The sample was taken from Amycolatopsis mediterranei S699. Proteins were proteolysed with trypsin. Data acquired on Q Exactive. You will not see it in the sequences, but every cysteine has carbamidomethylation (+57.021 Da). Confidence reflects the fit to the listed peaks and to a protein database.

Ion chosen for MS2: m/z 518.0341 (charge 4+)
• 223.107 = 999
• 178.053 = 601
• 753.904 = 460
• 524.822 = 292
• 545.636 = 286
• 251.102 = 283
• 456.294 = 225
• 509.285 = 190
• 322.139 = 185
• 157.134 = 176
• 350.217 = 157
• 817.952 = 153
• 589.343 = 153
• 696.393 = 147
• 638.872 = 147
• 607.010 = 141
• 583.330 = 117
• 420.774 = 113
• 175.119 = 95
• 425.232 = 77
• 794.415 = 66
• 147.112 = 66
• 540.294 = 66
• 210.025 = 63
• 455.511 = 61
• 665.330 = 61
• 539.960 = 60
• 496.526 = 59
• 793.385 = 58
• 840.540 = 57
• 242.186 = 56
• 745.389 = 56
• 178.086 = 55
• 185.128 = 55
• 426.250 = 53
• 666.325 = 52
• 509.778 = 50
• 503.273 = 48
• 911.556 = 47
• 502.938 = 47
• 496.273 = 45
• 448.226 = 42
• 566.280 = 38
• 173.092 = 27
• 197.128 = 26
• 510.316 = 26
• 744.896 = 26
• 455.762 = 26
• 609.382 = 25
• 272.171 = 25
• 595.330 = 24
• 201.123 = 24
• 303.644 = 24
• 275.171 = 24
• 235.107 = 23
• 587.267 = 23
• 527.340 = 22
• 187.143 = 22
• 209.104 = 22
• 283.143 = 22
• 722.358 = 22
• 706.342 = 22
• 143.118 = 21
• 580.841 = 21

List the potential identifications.
SYALKDDVEHATIVVRPR, probability 99%

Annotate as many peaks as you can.
157.134 -> AL-28 internal, 173.092 -> AT internal, 175.119 -> y1, 185.128 -> AL internal, 209.104 -> HA internal, 223.107 -> a2, 235.107 -> YA internal, 242.186 -> LK internal, 251.102 -> b2, 272.171 -> y2, 322.139 -> b3, 350.217 -> y9^3+, 420.774 -> y7^2+, 426.250 -> y11^3+, 455.511 -> y16^4+, 455.762 -> y16^4+ M+1, 456.294 -> y8^2+, 496.273 -> y17^4+, 496.526 -> y17^4+ M+1, 502.938 -> y13^3+, 503.273 -> y13^3+ M+1, 510.316 -> y4-17, 524.822 -> y9^2+, 527.340 -> y4, 545.636 -> y14^3+, 583.330 -> y15^3+, 589.343 -> y10^2+, 607.010 -> y16^3+, 609.382 -> y5-17, 638.872 -> y11^2+, 696.393 -> y12^2+, 722.358 -> b13^2+, 744.896 -> y13-18^2+, 745.389 -> y13-17^2+, 753.904 -> y13^2+, 817.952 -> y14^2+, 840.540 -> y7